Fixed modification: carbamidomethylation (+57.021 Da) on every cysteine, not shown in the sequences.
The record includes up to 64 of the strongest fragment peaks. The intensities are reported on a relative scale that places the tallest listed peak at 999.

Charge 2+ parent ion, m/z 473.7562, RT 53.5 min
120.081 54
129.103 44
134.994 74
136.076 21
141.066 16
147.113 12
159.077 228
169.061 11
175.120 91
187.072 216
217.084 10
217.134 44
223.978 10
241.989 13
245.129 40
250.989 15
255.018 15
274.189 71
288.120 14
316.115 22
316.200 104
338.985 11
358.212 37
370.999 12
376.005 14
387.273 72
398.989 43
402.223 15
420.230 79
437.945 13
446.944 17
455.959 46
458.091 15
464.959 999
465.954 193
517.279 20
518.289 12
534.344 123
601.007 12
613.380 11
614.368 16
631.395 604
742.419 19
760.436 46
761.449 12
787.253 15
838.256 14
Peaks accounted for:
175.120,y1
274.189,y2
387.273,y3
534.344,y4
631.395,y5
316.200,y5^2
760.436,y6
187.072,b2
316.115,b3
614.368,y5-NH3
169.061,b2-H2O
159.077,a2
288.120,a3
217.134,int. PF-CO
245.129,int. PF
358.212,int. PFL
120.081,imm F
Assignment: DAEPFLVR (99%)
PTMs: none | Monoisotopic mass: 945.4920 Da | Precursor error: +6.2 ppm | Backbone bonds with an ion: 6 of 7 | Protein match: Protein THEMIS (THEMIS, Q8N1K5) | Species: Homo sapiens

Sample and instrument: The analysed material came from Homo sapiens. Enzyme: trypsin. Spectra were acquired by HCD fragmentation.